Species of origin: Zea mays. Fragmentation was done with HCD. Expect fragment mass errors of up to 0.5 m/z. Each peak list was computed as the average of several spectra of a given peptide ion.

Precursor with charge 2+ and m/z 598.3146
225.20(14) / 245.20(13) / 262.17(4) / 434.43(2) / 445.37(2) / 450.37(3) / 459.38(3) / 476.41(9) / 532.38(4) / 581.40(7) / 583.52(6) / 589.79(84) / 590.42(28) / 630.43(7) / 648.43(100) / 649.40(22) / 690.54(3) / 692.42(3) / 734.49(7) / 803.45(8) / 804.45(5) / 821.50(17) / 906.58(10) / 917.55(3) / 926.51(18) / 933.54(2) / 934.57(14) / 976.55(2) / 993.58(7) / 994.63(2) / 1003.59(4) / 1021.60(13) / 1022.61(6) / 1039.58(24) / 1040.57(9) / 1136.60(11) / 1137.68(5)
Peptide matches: {"RLYDWSLSR": "secure, 99%"}
Chemical formula: C54H82N16O15
Calculated monoisotopic mass: 1194.6146 Da
Explained intensity: 76%
Residues the ladder does not order: Y3-D4
Labelled peaks: 245.20 = y2-NH3, 262.17 = y2, 445.37 = y4-NH3, 589.79 = p-H2O²⁺, 630.43 = y5-H2O, 648.43 = y5, 649.40 = y5 13C, 734.49 = b5, 803.45 = b6-H2O, 821.50 = b6, 906.58 = a7, 917.55 = b7-NH3, 926.51 = y7, 934.57 = b7, 993.58 = a8, 1003.59 = b8-H2O, 1021.60 = b8, 1039.58 = y8, 1040.57 = y8 13C